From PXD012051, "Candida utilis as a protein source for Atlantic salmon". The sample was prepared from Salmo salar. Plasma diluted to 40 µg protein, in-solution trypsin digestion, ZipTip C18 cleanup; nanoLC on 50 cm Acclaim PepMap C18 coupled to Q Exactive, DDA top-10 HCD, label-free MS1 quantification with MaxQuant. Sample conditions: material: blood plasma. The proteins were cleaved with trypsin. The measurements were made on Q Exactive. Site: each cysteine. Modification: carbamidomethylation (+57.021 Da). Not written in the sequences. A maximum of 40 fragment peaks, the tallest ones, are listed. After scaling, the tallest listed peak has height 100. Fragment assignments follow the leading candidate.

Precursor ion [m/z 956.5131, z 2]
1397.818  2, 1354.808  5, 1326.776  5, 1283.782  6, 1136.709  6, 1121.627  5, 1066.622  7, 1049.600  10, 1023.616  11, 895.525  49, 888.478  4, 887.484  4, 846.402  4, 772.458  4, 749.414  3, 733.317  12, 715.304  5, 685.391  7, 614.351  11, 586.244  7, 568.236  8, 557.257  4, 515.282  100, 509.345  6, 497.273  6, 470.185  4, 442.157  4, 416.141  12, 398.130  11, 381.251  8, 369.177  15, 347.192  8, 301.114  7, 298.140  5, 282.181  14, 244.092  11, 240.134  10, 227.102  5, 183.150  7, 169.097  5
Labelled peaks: 347.192 [y3 +AEK], 515.282 [y5 +PA], 614.351 [y6 +V], 685.391 [y7 +A], 895.525 [y9 +PL], 1066.622 [y10 +K[+43.0058]], 1326.776 [y12 +FI], 1397.818 [y13 +A], 244.092 [b3 +DGA], 301.114 [b4 +G], 416.141 [b5 +D], 586.244 [b7 +VA], 733.317 [b8 +F], 846.402 [b9 +I], 497.273 [y5-H2O], 1049.600 [y10-NH3], 398.130 [b5-H2O], 568.236 [b7-H2O], 715.304 [b8-H2O], 169.097 [PA internal], 240.134 [PAA internal], 282.181 [PLA internal], 369.177 [PAAE internal], 381.251 [PLAV internal]
What it could be: {"DGAGDVAFIK[+43.0058]PLAVPAAEK": "high, 90%"}
Molecular formula: C86H138N22O27
Theoretical neutral mass: 1911.0102 Da
Precursor error: +0.8 ppm
Cleavages seen: 12 of 18
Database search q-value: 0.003